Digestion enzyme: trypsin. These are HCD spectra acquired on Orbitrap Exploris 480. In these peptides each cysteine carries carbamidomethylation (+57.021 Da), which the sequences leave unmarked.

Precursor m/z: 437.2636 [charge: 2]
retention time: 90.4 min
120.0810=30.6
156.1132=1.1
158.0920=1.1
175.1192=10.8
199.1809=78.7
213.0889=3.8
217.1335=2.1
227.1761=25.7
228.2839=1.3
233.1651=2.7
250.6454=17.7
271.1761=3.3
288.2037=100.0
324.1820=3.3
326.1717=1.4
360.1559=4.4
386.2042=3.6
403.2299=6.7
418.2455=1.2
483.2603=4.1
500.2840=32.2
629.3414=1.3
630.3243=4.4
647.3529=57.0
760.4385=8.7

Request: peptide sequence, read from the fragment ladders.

The precursor appears at m/z 437.2636 with charge 2+; its neutral mass is 872.513 Da.

From the C-terminus, the y series, with water plus one proton (19.018) as its origin:
y1 175.1192: +156.1014 = R
y2 288.2037: +113.0845 = L/I
y3 403.2299: +115.0262 = D
y4 500.2840: +97.0541 = P
y5 647.3529: +147.0689 = F
y6 760.4385: +113.0856 = L/I
Spacing between the final y ion and MH+: 113.08 = L/I

The peptide that matches is LIFPDIR, with a calculated mass of 872.512 Da. The mass differences alone cannot distinguish L from I.

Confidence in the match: 99%
Ions assigned: imm F = 120.0810, y(1)-NH3 = 158.0920, y(1) = 175.1192, a(2) = 199.1809, int. PD = 213.0889, b(2) = 227.1761, y(4)^2 = 250.6454, y(2)-NH3 = 271.1761, y(2) = 288.2037, y(5)^2 = 324.1820, int. PDI = 326.1717, int. FPD = 360.1559, y(3)-NH3 = 386.2042, y(3) = 403.2299, y(4)-NH3 = 483.2603, y(4) = 500.2840, y(5)-H2O = 629.3414, y(5)-NH3 = 630.3243, y(5) = 647.3529, y(6) = 760.4385